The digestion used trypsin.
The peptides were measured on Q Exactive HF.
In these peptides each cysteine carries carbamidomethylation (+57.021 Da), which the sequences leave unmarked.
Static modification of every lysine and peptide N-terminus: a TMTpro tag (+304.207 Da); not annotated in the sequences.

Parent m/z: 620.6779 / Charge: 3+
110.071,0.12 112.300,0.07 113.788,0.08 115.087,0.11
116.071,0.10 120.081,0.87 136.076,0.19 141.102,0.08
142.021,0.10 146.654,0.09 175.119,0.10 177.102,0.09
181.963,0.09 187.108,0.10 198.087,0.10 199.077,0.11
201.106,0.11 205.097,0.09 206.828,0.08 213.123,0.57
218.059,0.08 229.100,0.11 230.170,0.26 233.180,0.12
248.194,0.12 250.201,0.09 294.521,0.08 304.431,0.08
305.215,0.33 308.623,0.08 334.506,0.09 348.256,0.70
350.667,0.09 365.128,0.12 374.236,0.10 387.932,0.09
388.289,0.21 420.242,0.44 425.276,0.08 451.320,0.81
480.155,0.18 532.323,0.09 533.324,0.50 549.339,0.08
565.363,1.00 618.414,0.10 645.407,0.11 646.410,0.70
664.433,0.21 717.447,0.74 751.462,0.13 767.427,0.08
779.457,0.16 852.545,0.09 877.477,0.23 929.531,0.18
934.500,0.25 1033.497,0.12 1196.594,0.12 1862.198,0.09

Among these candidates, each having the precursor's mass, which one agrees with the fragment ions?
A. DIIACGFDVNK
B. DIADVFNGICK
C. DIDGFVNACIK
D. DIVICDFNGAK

A; DIIACGFDVNK.

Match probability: 99%
Annotation:
F immonium	120.08
internal GF-CO	177.10
internal GF	205.10
internal CG	218.06
cleaved tag	305.22
internal CGF	365.13
b1	420.24
y1	451.32
internal CGFD	480.16
b2	533.32
y2	565.36
a3	618.41
b3	646.41
y3	664.43
b4	717.45
y4	779.46
b5	877.48
b6	934.50
b8	1196.59